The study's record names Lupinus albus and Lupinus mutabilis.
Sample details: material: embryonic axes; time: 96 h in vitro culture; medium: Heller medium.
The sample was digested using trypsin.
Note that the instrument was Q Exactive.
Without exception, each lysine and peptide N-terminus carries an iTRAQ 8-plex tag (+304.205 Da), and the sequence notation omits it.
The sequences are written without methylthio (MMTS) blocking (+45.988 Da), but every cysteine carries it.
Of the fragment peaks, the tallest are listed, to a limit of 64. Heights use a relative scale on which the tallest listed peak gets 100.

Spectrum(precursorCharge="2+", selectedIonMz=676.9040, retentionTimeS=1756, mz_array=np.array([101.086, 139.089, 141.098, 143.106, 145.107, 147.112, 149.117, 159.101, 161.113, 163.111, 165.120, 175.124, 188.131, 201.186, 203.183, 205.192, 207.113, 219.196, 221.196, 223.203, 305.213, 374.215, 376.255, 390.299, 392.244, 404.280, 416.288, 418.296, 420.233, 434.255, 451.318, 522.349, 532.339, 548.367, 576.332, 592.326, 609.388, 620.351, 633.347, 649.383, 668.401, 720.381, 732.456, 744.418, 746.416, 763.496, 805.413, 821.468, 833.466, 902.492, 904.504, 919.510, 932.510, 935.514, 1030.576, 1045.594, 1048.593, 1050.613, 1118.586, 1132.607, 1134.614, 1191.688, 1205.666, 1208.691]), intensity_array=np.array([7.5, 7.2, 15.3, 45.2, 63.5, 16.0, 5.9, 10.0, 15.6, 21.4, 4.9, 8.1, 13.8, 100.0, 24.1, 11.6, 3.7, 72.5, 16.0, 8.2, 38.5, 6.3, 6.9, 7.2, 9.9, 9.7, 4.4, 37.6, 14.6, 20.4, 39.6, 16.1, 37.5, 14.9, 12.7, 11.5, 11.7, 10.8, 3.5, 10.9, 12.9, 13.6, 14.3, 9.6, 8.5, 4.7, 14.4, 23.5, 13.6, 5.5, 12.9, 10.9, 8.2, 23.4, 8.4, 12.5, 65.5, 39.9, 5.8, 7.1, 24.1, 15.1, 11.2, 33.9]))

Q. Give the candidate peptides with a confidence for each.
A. INPDSAK, probability 95%

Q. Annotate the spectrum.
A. 305.213 (intact tag) | 390.299 (a1) | 418.296 (b1) | 451.318 (y1) | 522.349 (y2) | 532.339 (b2) | 609.388 (y3) | 744.418 (b4) | 821.468 (y5) | 902.492 (b6) | 935.514 (y6)

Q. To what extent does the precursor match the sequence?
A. That is an error of +1.0 ppm, since the calculated m/z is 676.9033.

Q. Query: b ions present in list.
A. b1, b2, b4 and b6.

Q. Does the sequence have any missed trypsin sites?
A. Zero missed sites.

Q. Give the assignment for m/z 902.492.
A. That's b6 at m/z 902.492, in other words the first 6 residues (INPDSA), charge 1+.